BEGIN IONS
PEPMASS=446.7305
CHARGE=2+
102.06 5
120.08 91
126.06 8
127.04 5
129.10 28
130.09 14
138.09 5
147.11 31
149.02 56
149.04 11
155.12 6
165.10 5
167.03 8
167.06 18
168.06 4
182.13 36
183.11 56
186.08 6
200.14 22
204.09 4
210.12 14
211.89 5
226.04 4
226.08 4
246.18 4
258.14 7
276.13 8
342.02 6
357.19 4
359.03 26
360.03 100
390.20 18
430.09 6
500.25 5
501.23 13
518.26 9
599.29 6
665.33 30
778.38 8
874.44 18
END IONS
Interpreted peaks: Imm-E 102.06; Imm-F 120.08; y1-H2O 129.10; y1-NH3 130.09; y1 147.11; a2 200.14; b2-H2O 210.12; y2-H2O 258.14; b3-H2O 357.19; y3 390.20; y4-H2O 500.25; y4-NH3 501.23; y4 518.26; b5-H2O 599.29; y5 665.33
Proposed peptide: QVFQNEK, confident
Calculated monoisotopic mass: 891.4450 Da
Explained intensity: 41%
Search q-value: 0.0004
From protein: ATP synthase subunit delta (atpH, P37811)
Neutral mass: 891.446 Da
Order taken from the database: Q1-V2, N5-E6

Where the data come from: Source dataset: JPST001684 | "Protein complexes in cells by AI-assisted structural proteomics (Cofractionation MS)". The sample was prepared from Bacillus subtilis subsp. subtilis str. 168. Sample conditions: strain: 168. Proteolysis: trypsin. For these measurements the instrument was Q Exactive.